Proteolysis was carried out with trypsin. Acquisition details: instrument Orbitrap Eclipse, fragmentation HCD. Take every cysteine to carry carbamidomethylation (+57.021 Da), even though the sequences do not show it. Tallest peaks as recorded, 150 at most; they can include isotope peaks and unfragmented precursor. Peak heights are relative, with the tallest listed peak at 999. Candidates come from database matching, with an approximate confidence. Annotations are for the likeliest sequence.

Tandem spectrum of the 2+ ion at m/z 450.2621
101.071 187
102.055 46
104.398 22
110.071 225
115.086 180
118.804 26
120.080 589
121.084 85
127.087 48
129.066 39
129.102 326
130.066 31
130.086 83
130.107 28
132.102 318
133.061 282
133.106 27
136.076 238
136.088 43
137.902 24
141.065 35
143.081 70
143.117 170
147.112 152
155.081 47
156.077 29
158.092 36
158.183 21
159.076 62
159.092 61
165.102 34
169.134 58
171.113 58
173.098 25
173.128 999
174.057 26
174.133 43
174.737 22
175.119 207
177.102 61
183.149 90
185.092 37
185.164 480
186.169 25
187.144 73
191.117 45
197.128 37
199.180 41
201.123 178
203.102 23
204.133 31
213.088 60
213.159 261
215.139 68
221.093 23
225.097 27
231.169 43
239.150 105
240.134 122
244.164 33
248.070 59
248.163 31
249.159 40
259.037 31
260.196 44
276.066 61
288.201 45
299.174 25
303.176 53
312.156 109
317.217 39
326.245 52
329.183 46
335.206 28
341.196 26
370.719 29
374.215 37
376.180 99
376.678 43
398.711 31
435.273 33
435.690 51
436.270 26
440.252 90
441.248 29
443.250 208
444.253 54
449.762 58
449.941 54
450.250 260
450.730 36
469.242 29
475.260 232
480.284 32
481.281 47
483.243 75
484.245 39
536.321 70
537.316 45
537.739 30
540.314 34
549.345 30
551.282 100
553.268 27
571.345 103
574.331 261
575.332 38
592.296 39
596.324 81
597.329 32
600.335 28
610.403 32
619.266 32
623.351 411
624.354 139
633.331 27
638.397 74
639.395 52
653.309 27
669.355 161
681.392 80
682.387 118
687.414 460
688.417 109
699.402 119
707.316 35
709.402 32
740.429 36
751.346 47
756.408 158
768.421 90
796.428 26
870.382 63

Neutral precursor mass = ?
With 1.00728 as the proton mass, (m/z − 1.00728) × 2 = 898.510 Da.

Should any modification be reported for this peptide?
No modification to report.

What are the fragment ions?
ion	m/z
y1 +L	132.102
y2 +V	231.169
y4 +PD	443.250
y5 +K	571.345
y6 +Q	699.402
b2 +SL	201.123
b3 +Q	329.183
b6 +KPD	669.355
b7 +V	768.421
y2-H2O	213.159
y6-H2O	681.392
y6-H2O²⁺	341.196
b3-NH3	312.156
b4-NH3	440.252
b5-H2O	536.321
a2	173.128
a7	740.429
int(QKPD)	469.242
Imm-Q	101.071
y1 iso1	133.106
a2 iso1	174.133
y4 iso1	444.253

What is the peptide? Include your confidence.
SLQKPDVL (probable)

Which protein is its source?
Catalase (Cat, G3GYY6), residues 48 to 55.